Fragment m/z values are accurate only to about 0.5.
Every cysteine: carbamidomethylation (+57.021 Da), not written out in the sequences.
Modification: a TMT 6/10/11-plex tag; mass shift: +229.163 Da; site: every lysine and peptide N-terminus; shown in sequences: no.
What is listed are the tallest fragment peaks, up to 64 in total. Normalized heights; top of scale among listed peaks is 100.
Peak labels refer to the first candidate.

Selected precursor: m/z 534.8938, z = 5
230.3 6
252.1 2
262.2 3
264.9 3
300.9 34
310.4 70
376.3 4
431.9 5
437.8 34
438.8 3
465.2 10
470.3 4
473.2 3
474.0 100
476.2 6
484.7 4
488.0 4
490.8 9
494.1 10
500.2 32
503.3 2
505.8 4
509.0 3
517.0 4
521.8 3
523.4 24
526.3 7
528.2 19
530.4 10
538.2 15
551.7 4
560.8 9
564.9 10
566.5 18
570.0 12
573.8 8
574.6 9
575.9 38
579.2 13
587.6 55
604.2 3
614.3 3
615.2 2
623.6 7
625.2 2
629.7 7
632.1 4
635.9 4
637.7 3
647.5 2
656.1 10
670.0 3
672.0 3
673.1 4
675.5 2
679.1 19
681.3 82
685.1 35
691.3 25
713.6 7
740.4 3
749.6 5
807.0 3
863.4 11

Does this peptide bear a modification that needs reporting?
None to report.

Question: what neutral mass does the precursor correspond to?
That works out to 2669.433 Da: (m/z − 1.00728) × 5.

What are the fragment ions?
ion	m/z
y1 +K	376.3
y3^2+ +SR	310.4
y6^2+ +PTE	474.0
y7^2+ +I	530.4
y8^2+ +N	587.6
y9^2+ +H	656.1
y9^3+	437.8
y10^2+ +D	713.6
y13^3+ +ATV	566.5
y16^3+ +CTL	691.3
b3^2+ +RVD	300.9
b7^2+	523.4
b8^2+ +T	573.8
b10^2+ +VD	681.3
b11^3+ +H	500.2
b12^3+ +N	538.2
b13^2+ +I	863.4
b13^3+	575.9
b16^3+ or y16-H2O^3+	685.1

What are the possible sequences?
RVDCTLATVDHNIPTESRK
Match probability: 99%
Runners-up: nothing close